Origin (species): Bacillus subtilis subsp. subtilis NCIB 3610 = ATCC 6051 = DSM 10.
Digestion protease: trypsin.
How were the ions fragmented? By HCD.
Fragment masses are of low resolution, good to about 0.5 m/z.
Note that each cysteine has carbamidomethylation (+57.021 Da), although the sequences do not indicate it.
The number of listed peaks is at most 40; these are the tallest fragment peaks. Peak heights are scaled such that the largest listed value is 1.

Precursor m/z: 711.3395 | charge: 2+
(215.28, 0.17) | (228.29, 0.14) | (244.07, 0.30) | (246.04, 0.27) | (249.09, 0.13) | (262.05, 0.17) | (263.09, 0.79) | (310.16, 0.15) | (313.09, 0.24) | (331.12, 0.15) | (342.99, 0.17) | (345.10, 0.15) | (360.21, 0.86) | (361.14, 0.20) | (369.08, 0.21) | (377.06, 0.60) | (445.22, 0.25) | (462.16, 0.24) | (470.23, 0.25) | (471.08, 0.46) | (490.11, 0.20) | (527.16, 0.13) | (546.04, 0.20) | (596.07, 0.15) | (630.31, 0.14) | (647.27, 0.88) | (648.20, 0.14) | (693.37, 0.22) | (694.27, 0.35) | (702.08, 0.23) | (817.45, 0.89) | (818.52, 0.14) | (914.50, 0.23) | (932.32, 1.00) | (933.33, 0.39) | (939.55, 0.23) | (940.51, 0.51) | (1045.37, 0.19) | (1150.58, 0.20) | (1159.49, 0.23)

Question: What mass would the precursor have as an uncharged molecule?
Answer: The expression (m/z − 1.00728) × 2 evaluates to 1420.664 Da.

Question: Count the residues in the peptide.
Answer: 13 amino acid residues.

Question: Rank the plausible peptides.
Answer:
- DM(ox)NIDGITADGKR | secure, 99%

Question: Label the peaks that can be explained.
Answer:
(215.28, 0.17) [?] | (228.29, 0.14) [?] | (244.07, 0.30) [?] | (246.04, 0.27) [?] | (249.09, 0.13) [?] | (262.05, 0.17) [?] | (263.09, 0.79) [b(2)] | (310.16, 0.15) [?] | (313.09, 0.24) [?] | (331.12, 0.15) [?] | (342.99, 0.17) [?] | (345.10, 0.15) [?] | (360.21, 0.86) [y(3)] | (361.14, 0.20) [y(3) iso1] | (369.08, 0.21) [?] | (377.06, 0.60) [b(3)] | (445.22, 0.25) [?] | (462.16, 0.24) [a(4)] | (470.23, 0.25) [?] | (471.08, 0.46) [?] | (490.11, 0.20) [b(4)] | (527.16, 0.13) [?] | (546.04, 0.20) [?] | (596.07, 0.15) [?] | (630.31, 0.14) [y(6)-NH3] | (647.27, 0.88) [y(6)] | (648.20, 0.14) [y(6) iso1] | (693.37, 0.22) [?] | (694.27, 0.35) [?] | (702.08, 0.23) [p-H2O++] | (817.45, 0.89) [y(8)] | (818.52, 0.14) [y(8) iso1] | (914.50, 0.23) [y(9)-H2O] | (932.32, 1.00) [y(9)] | (933.33, 0.39) [y(9) iso1] | (939.55, 0.23) [?] | (940.51, 0.51) [?] | (1045.37, 0.19) [b(10)-NH3 or y(10)] | (1150.58, 0.20) [?] | (1159.49, 0.23) [y(11)]

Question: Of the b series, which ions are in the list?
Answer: b2, b3 and b4.

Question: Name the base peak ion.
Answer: The signal at m/z 932.32 corresponds to y(9), namely the last 9 residues (DGITADGKR), charge 1+.

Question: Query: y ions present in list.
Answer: y3, y6, y8, y9 and y11.

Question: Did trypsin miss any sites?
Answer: Yes: after K12 (1 in all).